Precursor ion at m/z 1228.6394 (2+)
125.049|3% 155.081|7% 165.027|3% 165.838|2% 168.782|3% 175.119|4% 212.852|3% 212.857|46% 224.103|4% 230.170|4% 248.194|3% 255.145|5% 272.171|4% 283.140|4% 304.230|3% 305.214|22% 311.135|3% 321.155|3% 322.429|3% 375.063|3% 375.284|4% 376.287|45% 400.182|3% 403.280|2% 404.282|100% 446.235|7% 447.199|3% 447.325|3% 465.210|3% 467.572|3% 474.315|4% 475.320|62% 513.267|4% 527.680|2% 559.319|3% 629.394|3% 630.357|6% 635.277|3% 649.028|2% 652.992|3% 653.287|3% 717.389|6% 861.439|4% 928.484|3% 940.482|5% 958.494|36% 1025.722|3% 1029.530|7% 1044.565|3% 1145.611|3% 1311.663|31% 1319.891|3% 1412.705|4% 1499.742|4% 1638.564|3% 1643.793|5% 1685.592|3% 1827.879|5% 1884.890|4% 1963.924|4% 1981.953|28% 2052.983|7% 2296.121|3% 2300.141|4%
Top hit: [TMTpro]-VAPGPSSGSTPGQAPGSSALSSPR, probability 99%
Modifications: a TMTpro tag on the N-terminus | Chemical formula: C97[13C]7H171N29[15N]2O37 | Calculated monoisotopic mass: 2455.2628 Da | Precursor error: +0.6 ppm | Cleavages seen: 17 of 23 | Neutral mass: 2455.264 Da | Residues whose order the peaks leave open: P5-S6, S7-G8, P11-Q13, G16-S17
Peak labels:
- internal PG, 155.081
- y1, 175.119
- y2-NH3, 255.145
- y2, 272.171
- internal PGQ, 283.140
- cleaved tag, 305.214
- a1, 376.287
- internal PGSSA, 400.182
- b1, 404.282
- y4, 446.235
- a2, 447.325
- b2, 475.320
- internal PGSSAL, 513.267
- y5, 559.319
- b4, 629.394
- y6, 630.357
- y7, 717.389
- y9, 861.439
- y10-H2O, 940.482
- y10, 958.494
- y11, 1029.530
- b9, 1044.565
- b10, 1145.611
- y14, 1311.663
- y15, 1412.705
- y16, 1499.742
- y18, 1643.793
- y20, 1827.879
- y21, 1884.890
- y22, 1981.953
- y23, 2052.983

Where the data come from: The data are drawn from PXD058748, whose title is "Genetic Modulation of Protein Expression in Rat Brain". Material from Rattus norvegicus was analysed. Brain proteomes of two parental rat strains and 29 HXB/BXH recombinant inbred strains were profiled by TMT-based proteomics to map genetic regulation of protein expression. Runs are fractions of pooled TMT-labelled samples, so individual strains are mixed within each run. Recorded for this sample: material: whole brain. Digested with trypsin. Mass spectrometer: Orbitrap Fusion. Fragmentation method: HCD.